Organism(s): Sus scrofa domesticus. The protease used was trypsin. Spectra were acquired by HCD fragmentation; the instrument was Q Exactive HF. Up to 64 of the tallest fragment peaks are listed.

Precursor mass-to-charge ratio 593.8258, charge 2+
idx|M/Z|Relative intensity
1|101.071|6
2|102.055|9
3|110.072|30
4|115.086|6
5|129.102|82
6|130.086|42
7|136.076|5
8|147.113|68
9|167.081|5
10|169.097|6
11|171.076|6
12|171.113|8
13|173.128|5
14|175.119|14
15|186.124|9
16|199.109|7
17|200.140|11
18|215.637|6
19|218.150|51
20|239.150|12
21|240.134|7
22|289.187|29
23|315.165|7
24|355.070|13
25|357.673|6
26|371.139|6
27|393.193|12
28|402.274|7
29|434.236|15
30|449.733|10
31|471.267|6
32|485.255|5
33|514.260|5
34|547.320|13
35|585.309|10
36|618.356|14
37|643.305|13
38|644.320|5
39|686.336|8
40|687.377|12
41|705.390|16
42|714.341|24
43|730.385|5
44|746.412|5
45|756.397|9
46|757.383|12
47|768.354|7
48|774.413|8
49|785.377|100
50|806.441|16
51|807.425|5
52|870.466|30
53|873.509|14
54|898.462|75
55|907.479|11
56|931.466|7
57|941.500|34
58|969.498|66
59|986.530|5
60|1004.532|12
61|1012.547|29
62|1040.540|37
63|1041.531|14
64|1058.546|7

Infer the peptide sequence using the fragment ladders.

At charge 2+, a precursor m/z of 593.8258 gives a neutral mass of 1185.637 Da.

y series from the C-terminal end, starting value H2O + H+ (19.018):
y1 147.113: +128.095 = K
y2 218.150: +71.037 = A
y3 289.187: +71.037 = A
y4 402.274: +113.087 = L/I
y(n) 931.466: +529.192 = a stretch of undetermined residues
Step from the last y ion to MH+: 255.18 = a gap that could be R + V

Start at 1.007 (a proton) and follow the b series from the N-terminus:
b(n) 514.260: +513.253 = a stretch of undetermined residues
b(n) 643.305: +129.045 = E
b(n) 714.341: +71.036 = A
b(n) 785.377: +71.036 = A
b(n) 898.462: +113.085 = L/I
b(n) 969.498: +71.036 = A
b(n) 1040.540: +71.042 = A
Last b ion to whole peptide (MH+, less water): 128.09 = K

The complement of y 931.466 lies 258.07 from b 514.260: maybe E + E

Partial sequence: <gap 255.18><gap 258.07>EAALAAK. L is written for L/I.

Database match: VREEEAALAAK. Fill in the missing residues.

The gap of 255.18 is VR, calculated 255.170.
The gap of 258.07 is EE, calculated 258.085.
The peptide's calculated mass is 1185.635 Da.

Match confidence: 0.99
Assignments:
- 785.377: b7
- 129.102: y1-H2O
- 898.462: b8
- 147.113: y1
- 969.498: b9
- 218.150: y2
- 130.086: y1-NH3
- 1040.540: b10
- 941.500: a9
- 870.466: a8
- 289.187: y3
- 1012.547: a10
- 714.341: b6
- 643.305: b5
- 393.193: b7 2+
- 757.383: a7
- 239.150: b2-NH3
- 200.140: y2-H2O
- 449.733: b8 2+
- 585.309: precursor-NH3 2+
- 102.055: imm E
- 931.466: y9
- 402.274: y4
- 768.354: b7-NH3
- 357.673: b6 2+
- 514.260: b4
- 485.255: b9 2+